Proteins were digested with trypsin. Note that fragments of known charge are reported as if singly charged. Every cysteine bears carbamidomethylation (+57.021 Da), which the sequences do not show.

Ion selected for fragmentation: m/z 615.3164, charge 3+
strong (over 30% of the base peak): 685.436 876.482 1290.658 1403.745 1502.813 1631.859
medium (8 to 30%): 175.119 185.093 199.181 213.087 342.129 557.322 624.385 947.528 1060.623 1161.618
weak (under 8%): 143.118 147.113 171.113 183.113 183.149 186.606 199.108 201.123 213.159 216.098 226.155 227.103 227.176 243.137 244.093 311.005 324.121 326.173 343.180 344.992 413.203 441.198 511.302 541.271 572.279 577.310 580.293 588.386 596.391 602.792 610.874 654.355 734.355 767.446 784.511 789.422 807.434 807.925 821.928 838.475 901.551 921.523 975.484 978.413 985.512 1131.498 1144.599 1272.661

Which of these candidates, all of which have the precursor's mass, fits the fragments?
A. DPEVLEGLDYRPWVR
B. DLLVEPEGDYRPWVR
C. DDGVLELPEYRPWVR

A (DPEVLEGLDYRPWVR).

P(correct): 0.99
Ions assigned: {"1403.745": "y11", "1502.813": "y12", "876.482": "y6", "1631.859": "y13", "1290.658": "y10", "1161.618": "y9", "342.129": "b3", "185.093": "a2", "213.087": "b2", "175.119": "y1", "557.322": "y4", "807.434": "y13-H2O++", "227.103": "int(PE)", "441.198": "b4", "807.925": "y13-NH3++", "324.121": "b3-H2O", "1272.661": "y10-H2O", "1144.599": "y9-NH3", "413.203": "a4", "199.108": "int(PE-CO)", "171.113": "int(GL)", "326.173": "int(PEV)", "213.159": "int(VL)", "143.118": "int(GL-CO)"}